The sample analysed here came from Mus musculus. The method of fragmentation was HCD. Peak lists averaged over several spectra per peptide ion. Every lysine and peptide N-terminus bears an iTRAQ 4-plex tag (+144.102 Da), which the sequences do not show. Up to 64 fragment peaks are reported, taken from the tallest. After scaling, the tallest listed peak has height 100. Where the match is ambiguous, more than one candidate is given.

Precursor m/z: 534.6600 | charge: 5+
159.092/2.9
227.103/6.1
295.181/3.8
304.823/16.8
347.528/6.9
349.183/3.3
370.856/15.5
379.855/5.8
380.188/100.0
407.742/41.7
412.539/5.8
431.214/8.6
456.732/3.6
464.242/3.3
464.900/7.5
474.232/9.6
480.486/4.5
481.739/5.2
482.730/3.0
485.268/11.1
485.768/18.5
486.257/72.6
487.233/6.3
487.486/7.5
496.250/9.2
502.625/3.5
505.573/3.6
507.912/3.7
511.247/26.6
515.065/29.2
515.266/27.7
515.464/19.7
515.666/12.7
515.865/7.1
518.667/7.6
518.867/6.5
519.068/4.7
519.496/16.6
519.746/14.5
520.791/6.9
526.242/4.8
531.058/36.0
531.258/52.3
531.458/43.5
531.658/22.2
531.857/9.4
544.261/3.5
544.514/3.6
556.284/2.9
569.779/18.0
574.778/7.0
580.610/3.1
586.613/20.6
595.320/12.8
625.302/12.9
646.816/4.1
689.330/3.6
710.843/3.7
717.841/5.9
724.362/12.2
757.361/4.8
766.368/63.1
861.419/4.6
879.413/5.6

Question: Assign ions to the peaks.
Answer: 380.19 b7³⁺, 766.37 y13²⁺, 531.26 precursor-NH3⁵⁺, 531.46 precursor-NH3⁵⁺ M+1, 407.74 b5-H3PO4²⁺, 531.06 precursor-H2O⁵⁺, 515.07 precursor-H3PO4⁵⁺, 515.27 precursor-H3PO4⁵⁺ M+1, 511.25 y13³⁺, 531.66 precursor-NH3⁵⁺ M+2, 586.61 y15³⁺, 515.46 precursor-H3PO4⁵⁺ M+2, 569.78 b7²⁺, 304.82 b5³⁺, 625.30 y10²⁺, 595.32 y5, 515.67 precursor-H3PO4⁵⁺ M+3, 724.36 y6, 474.23 b10³⁺, 531.86 precursor-NH3⁵⁺ M+3, 496.25 y4, 431.21 y7²⁺, 574.78 y9²⁺, 520.79 b7-H3PO4²⁺, 227.10 PE internal, 717.84 y12²⁺, 412.54 b8³⁺, 879.41 y15²⁺, 481.74 y8²⁺, 526.24 TWTH internal, 757.36 y13-H2O²⁺, 861.42 y7, 646.82 b9²⁺, 295.18 b3²⁺, 507.91 b11³⁺, 710.84 b10²⁺, 456.73 b5²⁺, 689.33 y11²⁺, 349.18 y3, 159.09 imm. W

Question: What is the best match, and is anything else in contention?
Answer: KGDRS(ph)PEPGQTWTHEVFSSR [near certain, 99%]